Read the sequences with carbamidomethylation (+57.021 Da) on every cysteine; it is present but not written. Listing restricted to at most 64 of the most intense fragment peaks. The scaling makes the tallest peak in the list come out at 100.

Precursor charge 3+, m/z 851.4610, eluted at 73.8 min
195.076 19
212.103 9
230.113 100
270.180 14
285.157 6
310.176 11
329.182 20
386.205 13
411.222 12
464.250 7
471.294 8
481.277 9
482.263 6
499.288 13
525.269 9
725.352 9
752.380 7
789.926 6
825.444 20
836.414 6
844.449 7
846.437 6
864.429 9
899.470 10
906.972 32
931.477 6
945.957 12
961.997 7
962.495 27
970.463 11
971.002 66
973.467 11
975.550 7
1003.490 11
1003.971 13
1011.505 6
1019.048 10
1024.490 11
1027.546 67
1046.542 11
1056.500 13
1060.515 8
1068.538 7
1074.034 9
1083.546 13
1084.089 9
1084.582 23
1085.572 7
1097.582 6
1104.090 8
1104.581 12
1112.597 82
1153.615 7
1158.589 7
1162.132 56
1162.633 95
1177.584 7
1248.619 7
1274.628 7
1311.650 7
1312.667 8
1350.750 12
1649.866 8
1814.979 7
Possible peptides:
1. TQVGLIQYANNPRVVFNLNTYK	99%
PTMs: none
Formula: C116H182N32O33
Matched intensity: 72%
Species: Homo sapiens
Precursor neutral mass: 2551.361 Da
Peak annotations:
* 310.176 = y2 +YK
* 411.222 = y3 +T
* 525.269 = y4 +N
* 899.470 = y7 +FNL
* 1097.582 = y9 +VV
* 1350.750 = y11 +PR
* 789.926 = y13++ +NN
* 1649.866 = y14 +A
* 825.444 = y14++
* 906.972 = y15++ +Y
* 971.002 = y16++ +Q
* 1027.546 = y17++ +I
* 1084.089 = y18++ +L
* 1112.597 = y19++ +G
* 1162.132 = y20++ +V
* 230.113 = b2 +TQ
* 329.182 = b3 +V
* 386.205 = b4 +G
* 499.288 = b5 +L
* 961.997 = y16-H2O++
* 962.495 = y16-NH3++
* 1104.090 = y19-NH3++
* 1153.615 = y20-NH3++
* 212.103 = b2-H2O
* 481.277 = b5-H2O
* 482.263 = b5-NH3
* 471.294 = a5
* 270.180 = int. VGL
* 285.157 = int. QVG
* 1084.582 = y18++ isotope
* 1162.633 = y20++ isotope

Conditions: Sampled organism(s): Homo sapiens. Experimental condition: strain: U2OS; treatment: hydroxyurea; time: 24 h; extract: His10-SUMO-2 conjugate purification (denaturing). The protease here was trypsin. For these spectra the fragmentation method was HCD.